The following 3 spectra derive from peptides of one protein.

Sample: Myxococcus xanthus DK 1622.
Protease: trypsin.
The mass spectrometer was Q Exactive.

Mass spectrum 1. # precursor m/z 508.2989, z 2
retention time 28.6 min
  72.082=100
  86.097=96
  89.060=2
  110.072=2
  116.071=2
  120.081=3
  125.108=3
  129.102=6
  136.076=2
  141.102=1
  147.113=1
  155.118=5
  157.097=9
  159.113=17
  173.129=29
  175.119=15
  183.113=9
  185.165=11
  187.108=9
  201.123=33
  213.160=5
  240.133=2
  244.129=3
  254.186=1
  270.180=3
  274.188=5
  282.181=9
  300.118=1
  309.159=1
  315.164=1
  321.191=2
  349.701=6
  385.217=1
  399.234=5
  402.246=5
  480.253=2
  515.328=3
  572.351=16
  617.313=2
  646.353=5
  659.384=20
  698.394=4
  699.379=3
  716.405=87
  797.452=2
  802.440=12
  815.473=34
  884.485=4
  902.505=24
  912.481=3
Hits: {"LSSRGATPVK": "confident, 98%"}
Matched peaks:
  72.082 immonium V
  86.097 immonium L/I
  129.102 y1-H2O
  147.113 y1
  173.129 a2
  183.113 b2-H2O
  201.123 b2
  399.234 y8-H2O++
  815.473 y8
  902.505 y9

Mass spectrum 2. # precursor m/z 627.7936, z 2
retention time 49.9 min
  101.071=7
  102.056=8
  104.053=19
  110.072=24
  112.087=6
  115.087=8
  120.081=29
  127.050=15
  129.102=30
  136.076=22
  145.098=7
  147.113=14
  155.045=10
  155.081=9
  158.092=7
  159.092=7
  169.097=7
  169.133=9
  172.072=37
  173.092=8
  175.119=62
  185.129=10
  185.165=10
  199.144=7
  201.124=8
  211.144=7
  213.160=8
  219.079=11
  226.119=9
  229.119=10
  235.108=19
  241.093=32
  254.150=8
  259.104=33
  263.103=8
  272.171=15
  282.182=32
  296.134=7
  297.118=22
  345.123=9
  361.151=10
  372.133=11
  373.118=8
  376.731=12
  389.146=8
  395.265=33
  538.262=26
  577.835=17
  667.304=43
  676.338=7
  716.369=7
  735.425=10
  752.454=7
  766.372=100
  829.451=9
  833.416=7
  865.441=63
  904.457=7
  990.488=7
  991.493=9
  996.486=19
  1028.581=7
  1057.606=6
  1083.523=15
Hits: {"GNSMVVEFTDR": "confident, 99%"}
Matched peaks:
  102.056 immonium E
  104.053 immonium M
  112.087 immonium R-NH3
  120.081 immonium F
  155.045 b2-NH3
  158.092 y1-NH3
  172.072 b2
  175.119 y1
  199.144 internal-VV
  201.124 internal-VE-CO
  219.079 internal-SM
  229.119 internal-VE
  241.093 b3-H2O
  259.104 b3
  372.133 b4-H2O
  373.118 b4-NH3
  538.262 y4
  667.304 y5
  766.372 y6
  865.441 y7
  996.486 y8
  1083.523 y9

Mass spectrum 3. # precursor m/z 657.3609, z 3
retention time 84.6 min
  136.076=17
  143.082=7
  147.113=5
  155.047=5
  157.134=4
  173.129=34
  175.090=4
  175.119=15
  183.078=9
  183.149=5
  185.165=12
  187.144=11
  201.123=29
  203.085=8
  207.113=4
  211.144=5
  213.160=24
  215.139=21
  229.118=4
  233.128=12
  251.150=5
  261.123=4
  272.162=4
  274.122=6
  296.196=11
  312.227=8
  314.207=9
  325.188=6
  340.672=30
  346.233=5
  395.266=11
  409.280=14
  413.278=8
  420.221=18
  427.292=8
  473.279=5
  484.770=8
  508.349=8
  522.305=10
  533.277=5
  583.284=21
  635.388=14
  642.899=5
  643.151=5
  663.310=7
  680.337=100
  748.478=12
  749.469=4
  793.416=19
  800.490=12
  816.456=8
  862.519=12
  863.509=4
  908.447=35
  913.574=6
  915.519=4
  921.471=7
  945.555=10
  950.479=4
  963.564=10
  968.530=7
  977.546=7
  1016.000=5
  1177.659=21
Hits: {"SLALHLLNTVDIPYGTSR": "confident, 99%"}
Matched peaks:
  136.076 immonium Y
  173.129 a2
  175.119 y1
  183.149 internal-IP-CO
  201.123 b2
  211.144 internal-IP
  229.118 internal-DI
  233.128 internal-PY-CO
  251.150 internal-LH
  261.123 internal-PY
  272.162 b3
  340.672 y6++
  420.221 y4
  473.279 b9-H2O++
  522.305 b5
  583.284 y5
  635.388 b6
  663.310 y6-NH3
  680.337 y6
  748.478 b7
  793.416 y7
  862.519 b8
  908.447 y8
  945.555 b9-H2O
  963.564 b9
  1177.659 b11

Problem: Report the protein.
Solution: Choloylglycine hydrolase family protein (MXAN_5407, Q1D1B9).

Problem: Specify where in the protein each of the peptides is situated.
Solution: GNSMVVEFTDR (156-166), LSSRGATPVK (209-218), SLALHLLNTVDIPYGTSR (267-284).

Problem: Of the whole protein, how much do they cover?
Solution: Coverage: 39 of 356 residues, 11%.